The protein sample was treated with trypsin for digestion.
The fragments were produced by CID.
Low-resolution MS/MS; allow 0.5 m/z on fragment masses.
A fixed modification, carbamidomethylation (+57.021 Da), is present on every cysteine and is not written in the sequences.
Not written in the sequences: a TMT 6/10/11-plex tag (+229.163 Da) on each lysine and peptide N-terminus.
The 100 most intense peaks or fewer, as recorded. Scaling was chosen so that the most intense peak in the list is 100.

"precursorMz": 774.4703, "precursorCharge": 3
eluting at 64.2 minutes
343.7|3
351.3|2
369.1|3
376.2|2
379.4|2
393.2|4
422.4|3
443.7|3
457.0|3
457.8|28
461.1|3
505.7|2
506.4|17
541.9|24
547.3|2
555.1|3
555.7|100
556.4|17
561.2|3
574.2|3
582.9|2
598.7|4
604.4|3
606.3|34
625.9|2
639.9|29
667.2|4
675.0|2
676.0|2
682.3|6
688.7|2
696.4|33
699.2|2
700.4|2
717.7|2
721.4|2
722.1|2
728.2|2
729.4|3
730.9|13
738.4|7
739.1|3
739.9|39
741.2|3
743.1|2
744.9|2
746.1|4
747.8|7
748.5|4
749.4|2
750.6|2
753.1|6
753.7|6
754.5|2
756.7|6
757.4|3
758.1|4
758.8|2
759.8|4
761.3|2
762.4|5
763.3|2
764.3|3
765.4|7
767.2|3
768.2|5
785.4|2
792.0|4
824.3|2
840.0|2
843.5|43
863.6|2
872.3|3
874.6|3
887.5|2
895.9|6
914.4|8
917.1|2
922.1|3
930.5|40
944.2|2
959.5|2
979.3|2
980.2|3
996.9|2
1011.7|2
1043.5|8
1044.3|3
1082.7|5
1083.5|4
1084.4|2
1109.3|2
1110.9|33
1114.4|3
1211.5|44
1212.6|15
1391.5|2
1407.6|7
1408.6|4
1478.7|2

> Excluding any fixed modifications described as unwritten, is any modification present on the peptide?
Modifications to report: none.

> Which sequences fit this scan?
VKVEPVPAISPATLGAASR (0.99)

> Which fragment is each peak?
555.7  b(6)^2
1211.5  y(13)
843.5  y(9)
930.5  y(10)
739.9  b(10)^2
606.3  y(13)^2
696.4  b(9)^2
1110.9  b(6)
639.9  b(8)^2
457.8  b(4)^2
506.4  b(5)^2
1212.6  y(13) 13C
730.9  b(10)-H2O^2
1043.5  y(11)
914.4  b(4)
1407.6  y(15)
1408.6  y(15) 13C
422.4  y(9)^2
461.1  y(5)
874.6  b(13)^2
1044.3  y(11) 13C
574.2  y(6)
757.4  a(3)
959.5  b(15)^2
1011.7  b(5)